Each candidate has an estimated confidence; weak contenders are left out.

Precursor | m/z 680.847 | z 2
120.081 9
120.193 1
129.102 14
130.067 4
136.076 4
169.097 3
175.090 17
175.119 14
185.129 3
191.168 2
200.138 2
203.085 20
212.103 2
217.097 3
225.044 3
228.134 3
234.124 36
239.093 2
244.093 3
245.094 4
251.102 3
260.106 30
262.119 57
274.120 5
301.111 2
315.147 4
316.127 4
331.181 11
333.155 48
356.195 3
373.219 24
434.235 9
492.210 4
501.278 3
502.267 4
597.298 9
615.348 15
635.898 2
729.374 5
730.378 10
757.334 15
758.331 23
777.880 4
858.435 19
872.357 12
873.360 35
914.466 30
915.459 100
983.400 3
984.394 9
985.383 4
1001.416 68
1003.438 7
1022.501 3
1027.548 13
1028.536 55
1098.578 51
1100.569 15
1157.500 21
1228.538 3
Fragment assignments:
- 120.081: Imm-F
- 175.119: y1
- 185.129: AI internal
- 234.124: a2
- 244.093: QD internal
- 245.094: b2-NH3
- 262.119: b2
- 315.147: b3-H2O
- 316.127: b3-NH3
- 333.155: b3
- 356.195: y3-NH3
- 373.219: y3
- 502.267: y4
- 615.348: y5
- 730.378: y6
- 858.435: y7
- 915.459: y8
- 1028.536: y9
Suggested sequence: NFAIGQDIQ[+0.9840]PTR
Certainty: strong, 95%
Calculated mass: 1359.6783 Da; Matched intensity: 46%; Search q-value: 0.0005; Neutral mass: 1359.679 Da

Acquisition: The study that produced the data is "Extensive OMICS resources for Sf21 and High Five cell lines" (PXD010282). The study's record names Spodoptera frugiperda and Trichoplusia ni. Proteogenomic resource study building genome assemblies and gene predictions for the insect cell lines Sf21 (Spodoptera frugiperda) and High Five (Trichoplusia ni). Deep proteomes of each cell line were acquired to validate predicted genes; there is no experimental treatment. Recorded for this sample: strain: High Five; material: cells; extract: tryptic peptides, high pH reversed-phase prefractionated; method: MaxQuant Andromeda peak list, HCD FTMS. Cleaved with trypsin. Peaks come from MaxQuant's processed lists, in which most multiply charged fragments are given as 1+.